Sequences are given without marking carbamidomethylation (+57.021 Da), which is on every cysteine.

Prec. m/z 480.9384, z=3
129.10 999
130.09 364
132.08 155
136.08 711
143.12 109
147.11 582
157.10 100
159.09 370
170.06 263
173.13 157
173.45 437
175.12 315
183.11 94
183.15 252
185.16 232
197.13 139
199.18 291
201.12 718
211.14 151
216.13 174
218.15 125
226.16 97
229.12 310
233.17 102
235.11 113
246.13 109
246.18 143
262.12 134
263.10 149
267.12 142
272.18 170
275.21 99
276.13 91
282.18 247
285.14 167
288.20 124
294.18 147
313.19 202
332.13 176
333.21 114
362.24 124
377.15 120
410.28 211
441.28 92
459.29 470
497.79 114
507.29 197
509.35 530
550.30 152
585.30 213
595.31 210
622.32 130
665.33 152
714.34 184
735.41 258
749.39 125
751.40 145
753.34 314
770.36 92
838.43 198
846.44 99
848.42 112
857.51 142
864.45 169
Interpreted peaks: 129.10: y1-H2O, 147.11: y1, 459.29: y4, 159.09: W immonium, 130.09: y1-NH3, 272.18: a2, 857.51: y8, 362.24: y3, 497.79: y9(2+), 275.21: y2, 770.36: b6, 441.28: y4-H2O
Possible identities:
1. WIFHGEVLPSKK, 99%
Molecular formula: C70H105N17O16 | Explained intensity: 26% | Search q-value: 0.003 | Protein: Small ribosomal subunit protein uS3 (rpsC, Q8RIG1) | Species: Fusobacterium nucleatum | Neutral mass: 1439.793 Da

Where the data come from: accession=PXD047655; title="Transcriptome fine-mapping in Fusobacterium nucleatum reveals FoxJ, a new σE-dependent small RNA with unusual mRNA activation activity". Sample from Fusobacterium nucleatum subsp. nucleatum ATCC 23726. Experimental condition: strain: ATCC 23726; material: cells; genome: NZ_CP028109.1. Enzymatic digestion was performed using trypsin. The fragmentation method was HCD, and the measurements were made on Orbitrap Fusion.